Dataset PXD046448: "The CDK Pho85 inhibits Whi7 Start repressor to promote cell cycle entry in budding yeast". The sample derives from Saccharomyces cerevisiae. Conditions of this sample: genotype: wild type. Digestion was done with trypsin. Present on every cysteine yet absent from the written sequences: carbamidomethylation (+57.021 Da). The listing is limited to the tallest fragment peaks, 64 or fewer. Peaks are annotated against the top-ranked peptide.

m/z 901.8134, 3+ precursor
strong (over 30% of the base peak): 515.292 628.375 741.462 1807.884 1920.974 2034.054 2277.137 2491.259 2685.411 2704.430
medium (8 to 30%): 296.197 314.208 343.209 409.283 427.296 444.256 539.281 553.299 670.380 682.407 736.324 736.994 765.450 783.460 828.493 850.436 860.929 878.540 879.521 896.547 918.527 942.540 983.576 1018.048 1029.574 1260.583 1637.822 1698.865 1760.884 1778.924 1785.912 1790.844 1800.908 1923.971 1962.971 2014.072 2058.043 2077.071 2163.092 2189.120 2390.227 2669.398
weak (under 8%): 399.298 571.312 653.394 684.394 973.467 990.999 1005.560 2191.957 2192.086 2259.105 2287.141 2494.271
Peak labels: 296.197 -> b3-H2O, 314.208 -> b3, 343.209 -> y3, 399.298 -> a4, 409.283 -> b4-H2O, 427.296 -> b4, 444.256 -> y4, 515.292 -> y5, 628.375 -> y6, 670.380 -> b6, 741.462 -> y7, 765.450 -> b7-H2O, 783.460 -> b7, 828.493 -> y8, 860.929 -> y16^2, 878.540 -> b8-H2O, 879.521 -> b8-NH3, 896.547 -> b8, 942.540 -> y9, 983.576 -> b9, 1029.574 -> y10, 1790.844 -> y17-NH3, 1807.884 -> y17, 1920.974 -> y18, 1962.971 -> b18, 2034.054 -> y19, 2058.043 -> b19-H2O, 2163.092 -> y20, 2189.120 -> b20, 2259.105 -> y21-H2O, 2277.137 -> y21, 2390.227 -> y22, 2491.259 -> y23
Matches:
1. VLTINELISPNLDTESNSLLATPAR + a sodium ion in place of a proton (+21.982 Da) (site open) (confidence 0.90)
Protein's organism: Saccharomyces cerevisiae | Observed mass: 2702.418 Da